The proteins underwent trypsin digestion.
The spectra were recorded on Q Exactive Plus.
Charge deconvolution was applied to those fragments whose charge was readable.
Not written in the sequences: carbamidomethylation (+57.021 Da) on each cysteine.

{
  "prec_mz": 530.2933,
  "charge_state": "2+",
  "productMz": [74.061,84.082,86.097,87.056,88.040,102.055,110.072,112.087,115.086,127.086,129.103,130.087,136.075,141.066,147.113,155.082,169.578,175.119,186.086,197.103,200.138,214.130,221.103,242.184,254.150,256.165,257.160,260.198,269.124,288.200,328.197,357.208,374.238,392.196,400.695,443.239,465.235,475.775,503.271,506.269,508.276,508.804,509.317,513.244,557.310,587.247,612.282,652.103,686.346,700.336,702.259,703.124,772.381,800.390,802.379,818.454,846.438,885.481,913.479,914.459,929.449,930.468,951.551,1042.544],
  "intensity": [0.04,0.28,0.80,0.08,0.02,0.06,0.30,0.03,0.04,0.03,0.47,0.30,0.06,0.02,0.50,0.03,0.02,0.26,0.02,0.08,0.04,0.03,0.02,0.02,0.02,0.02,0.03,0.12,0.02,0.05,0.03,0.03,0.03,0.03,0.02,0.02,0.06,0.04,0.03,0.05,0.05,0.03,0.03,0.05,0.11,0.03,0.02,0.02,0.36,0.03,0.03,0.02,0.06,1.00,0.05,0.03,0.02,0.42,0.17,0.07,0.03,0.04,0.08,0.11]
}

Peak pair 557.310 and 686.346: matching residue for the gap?
The match is glutamate (E): gap 129.036, residue mass 129.043.

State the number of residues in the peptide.
9 amino acid residues.

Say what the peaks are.
147.113 y1 +K, 260.198 y2 +I, 374.238 y3 +N, 214.130 b2 +GR, 557.310 b5 +LTE, 686.346 b6 +E, 800.390 b7 +N, 400.695 b7 2+, 913.479 b8 +I, 129.103 y1-H2O, 130.087 y1-NH3, 242.184 y2-H2O, 357.208 y3-NH3, 197.103 b2-NH3, 885.481 a8, 74.061 T immonium, 84.082 K-NH3 immonium, 86.097 L/I immonium, 87.056 N immonium, 102.055 E immonium, 112.087 R-NH3 immonium

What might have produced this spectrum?
GRLTEENIK, probability 0.98

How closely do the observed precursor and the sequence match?
From the calculated m/z, 530.2933, an error of 0.0 ppm follows.